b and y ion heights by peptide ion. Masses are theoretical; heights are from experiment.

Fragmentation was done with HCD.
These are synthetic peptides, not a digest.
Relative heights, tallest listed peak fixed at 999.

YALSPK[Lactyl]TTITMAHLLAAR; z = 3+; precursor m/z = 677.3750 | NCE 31
* 175.12|95 [y1]
* 235.11|999 [b2]
* 246.16|60 [y2]
* 317.19|211 [y3]
* 340.71|116 [y6++]
* 348.19|226 [b3]
* 430.28|146 [y4]
* 435.22|45 [b4]
* 492.28|52 [y9++]
* 543.36|266 [y5]
* 599.34|37 [y11++]
* 649.87|170 [y12++]
* 680.42|209 [y6]
* 732.39|9 [b6]
* 749.92|248 [y13++]
* 751.46|132 [y7]
* 798.45|471 [y14++]
* 833.44|14 [b7]
* 841.97|152 [y15++]
* 882.50|121 [y8]
* 934.03|39 [y17++]
* 983.55|271 [y9]
* 1047.57|27 [b9]
* 1096.63|91 [y10]
* 1148.62|16 [b10]
* 1197.68|101 [y11]
* 1298.72|190 [y12]
* 1498.84|15 [y13]

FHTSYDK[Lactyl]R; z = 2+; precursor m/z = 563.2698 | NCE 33
* 175.12|82 [y1]
* 285.13|938 [b2]
* 375.24|650 [y2]
* 386.18|82 [b3]
* 489.74|186 [y7++]
* 490.26|6 [y3]
* 653.33|47 [y4]
* 740.36|332 [y5]
* 751.30|23 [b6]
* 841.41|999 [y6]
* 978.46|19 [y7]

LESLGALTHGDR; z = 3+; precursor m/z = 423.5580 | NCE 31
* 175.12|419 [y1]
* 242.62|122 [y4++]
* 243.13|734 [b2]
* 290.15|35 [y2]
* 293.14|190 [y5++]
* 330.17|194 [b3]
* 347.17|299 [y3]
* 349.68|204 [y6++]
* 385.20|197 [y7++]
* 413.71|795 [y8++]
* 461.75|10 [b9++]
* 470.25|304 [y9++]
* 484.23|396 [y4]
* 490.26|13 [b10++]
* 500.27|3 [b5]
* 513.77|630 [y10++]
* 547.78|2 [b11++]
* 578.29|120 [y11++]
* 585.27|718 [y5]
* 698.36|427 [y6]
* 769.40|149 [y7]
* 826.42|999 [y8]
* 939.50|42 [y9]
* 1026.53|3 [y10]

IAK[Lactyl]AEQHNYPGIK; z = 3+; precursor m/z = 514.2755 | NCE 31
* 147.11|559 [y1]
* 185.13|205 [b2]
* 260.20|74 [y2]
* 317.22|61 [y3]
* 357.20|119 [b6++]
* 385.24|273 [b3]
* 414.27|420 [y4]
* 414.72|235 [y7++]
* 456.28|42 [b4]
* 478.75|64 [y8++]
* 482.75|106 [b8++]
* 543.27|37 [y9++]
* 564.28|78 [b9++]
* 577.33|121 [y5]
* 578.79|239 [y10++]
* 678.85|701 [y11++]
* 691.38|89 [y6]
* 697.86|43 [b12++]
* 714.37|999 [y12++]
* 828.44|143 [y7]
* 956.49|38 [y8]
* 1085.54|68 [y9]
* 1127.55|26 [b9]
* 1156.57|175 [y10]
* 1281.62|7 [b11]

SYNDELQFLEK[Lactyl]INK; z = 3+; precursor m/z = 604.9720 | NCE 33
* 147.11|365 [y1]
* 251.10|195 [b2]
* 261.16|515 [y2]
* 365.15|82 [b3]
* 374.24|305 [y3]
* 480.17|277 [b4]
* 574.36|480 [y4]
* 609.22|312 [b5]
* 703.40|999 [y5]
* 722.30|90 [b6]
* 816.48|607 [y6]
* 850.36|85 [b7]
* 963.55|663 [y7]
* 1091.61|99 [y8]

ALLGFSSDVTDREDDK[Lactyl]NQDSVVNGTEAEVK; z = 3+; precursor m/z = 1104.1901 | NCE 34
* 147.11|527 [y1]
* 185.13|999 [b2]
* 246.18|453 [y2]
* 355.23|368 [b4]
* 446.26|355 [y4]
* 575.30|291 [y5]
* 676.35|252 [y6]
* 733.37|532 [y7]
* 847.42|577 [y8]
* 946.48|642 [y9]
* 1132.58|429 [y11]
* 1247.61|283 [y12]

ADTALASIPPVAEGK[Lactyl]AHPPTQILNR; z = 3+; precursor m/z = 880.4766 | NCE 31
* 175.12|160 [y1]
* 187.07|28 [b2]
* 288.12|94 [b3]
* 289.16|8 [y2]
* 359.16|87 [b4]
* 402.25|15 [y3]
* 469.77|10 [y8++]
* 472.24|91 [b5]
* 515.33|9 [y4]
* 543.28|41 [b6]
* 630.31|42 [b7]
* 702.39|5 [y12++]
* 743.39|24 [b8]
* 766.91|5 [y13++]
* 802.43|19 [y14++]
* 841.49|10 [y7]
* 851.44|37 [b17++]
* 851.97|6 [y15++]
* 900.49|48 [y16++]
* 938.54|286 [y8]
* 948.50|9 [b19++]
* 949.02|999 [y17++]
* 999.02|2 [b20++]
* 1005.56|32 [y18++]
* 1049.08|95 [y19++]
* 1075.60|87 [y9]
* 1084.59|97 [y20++]
* 1141.14|12 [y21++]
* 1146.64|40 [y10]
* 1284.69|8 [y24++]
* 1293.67|6 [b14]
* 1346.75|14 [y11]
* 1403.78|35 [y12]
* 1532.82|12 [y13]
* 1564.82|6 [b16]
* 1701.88|3 [b17]
* 1702.92|12 [y15]